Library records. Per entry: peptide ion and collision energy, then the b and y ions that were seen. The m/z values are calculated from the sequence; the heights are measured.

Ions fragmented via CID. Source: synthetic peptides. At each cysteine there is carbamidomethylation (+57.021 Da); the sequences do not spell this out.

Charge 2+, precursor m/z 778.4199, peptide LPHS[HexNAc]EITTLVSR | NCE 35
348.203 2 b(3)
575.351 3 y(5)
673.352 100 y(10)++
721.878 4 y(11)++
789.483 1 y(7)
918.525 2 y(8)
1208.637 4 y(9)
1345.696 1 y(10)

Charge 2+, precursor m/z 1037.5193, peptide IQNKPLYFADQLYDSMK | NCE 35
356.193 3 b(3)
365.185 6 y(3)
480.212 3 y(4)
484.288 4 b(4)
502.782 1 b(8)++
643.276 6 y(5)
694.425 4 b(6)
756.360 4 y(6)
795.879 4 y(13)++
857.488 9 b(7)
859.927 11 y(14)++
884.418 21 y(7)
916.948 21 y(15)++
980.977 2 y(16)++
999.445 8 y(8)
1004.556 9 b(8)
1070.482 12 y(9)
1075.594 5 b(9)
1190.620 21 b(10)
1217.551 24 y(10)
1318.679 2 b(11)
1380.614 12 y(11)
1431.763 4 b(12)
1493.698 4 y(12)
1590.751 100 y(13)
1594.826 5 b(13)
1709.853 15 b(14)
1718.846 2 y(14)
1796.885 2 b(15)
1832.889 4 y(15)

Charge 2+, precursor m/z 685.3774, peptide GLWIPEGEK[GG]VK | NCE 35
357.192 31 b(3)
450.743 6 y(7)++
470.276 15 b(4)
488.319 1 y(3)
507.285 3 y(8)++
600.325 6 y(9)++
674.383 2 y(5)
803.426 2 y(6)
882.436 2 b(8)
900.479 100 y(7)
1013.563 7 y(8)
1223.642 1 b(10)

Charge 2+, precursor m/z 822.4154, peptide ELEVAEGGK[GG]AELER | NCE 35
243.134 3 b(2)
304.162 7 y(2)
372.177 14 b(3)
417.246 22 y(3)
458.746 2 y(7)++
471.245 5 b(4)
487.257 5 y(8)++
514.256 5 b(9)++
542.282 13 b(5)
546.288 29 y(4)
551.778 5 y(9)++
587.297 13 y(10)++
614.296 1 b(11)++
617.325 47 y(5)
636.831 34 y(11)++
670.838 2 b(12)++
671.325 13 b(6)
701.352 29 y(12)++
728.346 8 b(7)
735.360 2 b(13)++
757.894 13 y(13)++
785.368 6 b(8)
859.463 17 y(6)
916.485 27 y(7)
973.506 100 y(8)
1027.505 13 b(9)
1098.543 7 b(10)
1102.549 66 y(9)
1173.586 72 y(10)
1227.585 14 b(11)
1272.654 18 y(11)
1340.669 6 b(12)
1401.697 3 y(12)
1469.712 9 b(13)